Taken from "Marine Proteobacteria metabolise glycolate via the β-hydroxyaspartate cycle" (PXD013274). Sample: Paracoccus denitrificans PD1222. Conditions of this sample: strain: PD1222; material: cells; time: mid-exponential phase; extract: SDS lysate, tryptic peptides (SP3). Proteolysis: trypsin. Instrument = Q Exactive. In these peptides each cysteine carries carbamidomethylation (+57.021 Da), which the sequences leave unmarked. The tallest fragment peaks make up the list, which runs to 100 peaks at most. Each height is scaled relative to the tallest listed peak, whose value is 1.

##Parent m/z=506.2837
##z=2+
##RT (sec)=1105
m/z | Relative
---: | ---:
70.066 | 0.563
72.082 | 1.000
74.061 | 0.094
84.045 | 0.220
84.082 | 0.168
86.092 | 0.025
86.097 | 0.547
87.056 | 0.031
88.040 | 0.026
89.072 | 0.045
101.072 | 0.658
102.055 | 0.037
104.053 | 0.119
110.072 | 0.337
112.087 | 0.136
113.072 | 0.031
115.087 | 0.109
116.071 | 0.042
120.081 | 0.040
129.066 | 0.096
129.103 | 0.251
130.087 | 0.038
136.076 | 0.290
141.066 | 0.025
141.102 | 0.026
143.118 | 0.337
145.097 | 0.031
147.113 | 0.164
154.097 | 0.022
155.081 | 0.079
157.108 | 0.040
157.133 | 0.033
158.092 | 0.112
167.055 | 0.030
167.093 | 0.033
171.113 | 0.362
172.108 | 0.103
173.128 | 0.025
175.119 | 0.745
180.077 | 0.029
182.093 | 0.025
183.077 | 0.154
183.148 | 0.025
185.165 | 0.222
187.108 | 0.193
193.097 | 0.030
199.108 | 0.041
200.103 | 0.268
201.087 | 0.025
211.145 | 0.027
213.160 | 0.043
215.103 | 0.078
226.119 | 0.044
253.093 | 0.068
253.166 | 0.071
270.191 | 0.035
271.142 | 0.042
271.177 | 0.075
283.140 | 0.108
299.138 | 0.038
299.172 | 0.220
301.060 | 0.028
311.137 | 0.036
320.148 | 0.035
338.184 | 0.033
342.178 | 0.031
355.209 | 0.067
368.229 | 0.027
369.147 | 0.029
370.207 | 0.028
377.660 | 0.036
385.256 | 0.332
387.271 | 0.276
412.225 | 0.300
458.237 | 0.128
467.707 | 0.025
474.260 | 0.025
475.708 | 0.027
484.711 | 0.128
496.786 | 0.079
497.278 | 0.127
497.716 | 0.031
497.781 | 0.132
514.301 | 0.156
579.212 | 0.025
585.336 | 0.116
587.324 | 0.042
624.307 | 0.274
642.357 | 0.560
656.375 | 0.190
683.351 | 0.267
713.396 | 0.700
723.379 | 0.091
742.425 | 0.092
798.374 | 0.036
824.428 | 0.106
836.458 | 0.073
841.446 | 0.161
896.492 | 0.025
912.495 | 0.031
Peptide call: VAQAGAEPLR - 0.99
Formula: C43H74N14O14; Matched intensity: 62%; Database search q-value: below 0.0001; Protein match: NAD-dependent epimerase/dehydratase (Pden_0402, A1AZ22); Observed mass: 1010.553 Da
Marked peaks:
immonium V: 72.08
y1+: 175.12
y7+: 713.40
immonium Q: 101.07
immonium P: 70.07
y6+: 642.36
immonium L/I: 86.10
b2+: 171.11
a2+: 143.12
y3+: 385.26
y8-H2O++: 412.23
internal AQ: 200.10
immonium E-H2O: 84.05
b3+: 299.17
y8+: 841.45
y4+: 514.30
internal AE-H2O: 183.08
immonium R-NH3: 112.09
precursor-H2O++ M+1: 497.78
precursor-H2O++: 497.28
y5+: 585.34
y1-NH3+: 158.09
y8-NH3+: 824.43
internal AQ-CO: 172.11
internal AG: 129.07
a3+: 271.18
internal AQA: 271.14
y1-H2O+: 157.11
immonium E: 102.06
y2-H2O+: 270.19
y9+: 912.50
b4+: 370.21
internal PL: 211.15
y3-NH3+: 368.23
internal PL-CO: 183.15
internal AE: 201.09